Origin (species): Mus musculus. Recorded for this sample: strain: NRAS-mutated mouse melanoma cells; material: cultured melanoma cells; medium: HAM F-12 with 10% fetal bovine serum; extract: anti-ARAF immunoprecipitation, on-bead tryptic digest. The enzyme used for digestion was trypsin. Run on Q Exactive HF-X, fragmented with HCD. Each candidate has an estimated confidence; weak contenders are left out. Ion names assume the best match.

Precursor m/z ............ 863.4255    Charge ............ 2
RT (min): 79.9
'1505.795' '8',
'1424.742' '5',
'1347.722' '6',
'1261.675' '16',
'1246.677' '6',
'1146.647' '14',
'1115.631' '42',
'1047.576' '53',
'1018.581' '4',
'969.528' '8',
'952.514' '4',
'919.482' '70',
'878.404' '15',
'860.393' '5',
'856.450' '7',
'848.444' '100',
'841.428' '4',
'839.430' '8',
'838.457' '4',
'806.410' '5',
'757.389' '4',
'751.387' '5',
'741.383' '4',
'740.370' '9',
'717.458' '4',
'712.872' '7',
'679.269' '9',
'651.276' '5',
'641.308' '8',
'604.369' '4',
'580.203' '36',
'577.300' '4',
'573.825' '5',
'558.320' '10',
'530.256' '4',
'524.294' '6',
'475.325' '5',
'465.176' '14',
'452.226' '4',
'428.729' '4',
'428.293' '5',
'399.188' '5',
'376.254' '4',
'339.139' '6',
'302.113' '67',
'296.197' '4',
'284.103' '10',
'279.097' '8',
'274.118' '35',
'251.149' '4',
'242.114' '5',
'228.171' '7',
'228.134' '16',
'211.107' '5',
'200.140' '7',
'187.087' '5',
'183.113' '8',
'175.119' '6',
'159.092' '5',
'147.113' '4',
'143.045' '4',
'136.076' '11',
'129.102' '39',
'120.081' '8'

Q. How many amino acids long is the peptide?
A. It contains 14 residues.

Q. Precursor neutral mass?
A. The neutral mass is 1724.836 Da, from (m/z − 1.00728) × 2.

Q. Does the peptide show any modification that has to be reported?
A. No, nothing to report.

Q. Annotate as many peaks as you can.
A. 175.119: y1+ +R; 751.387: y6+; 848.444: y7+ +P; 919.482: y8+ +A; 1047.576: y9+ +K; 524.294: y9++; 1146.647: y10+ +V; 573.825: y10++; 1261.675: y11+ +D; 1424.742: y12+ +Y; 712.872: y12++; 302.113: b2+ +DW; 465.176: b3+ +Y; 580.203: b4+ +D; 679.269: b5+ +V; 878.404: b7+ +KA; 284.103: b2-H2O+; 860.393: b7-H2O+; 274.118: a2+; 651.276: a5+; 200.140: internal KA; 228.134: internal NI; 228.171: internal VK; 279.097: internal YD; 120.081: imm(F); 136.076: imm(Y); 159.092: imm(W)

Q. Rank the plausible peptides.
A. DWYDVKAPAMFNIR - confident, 99%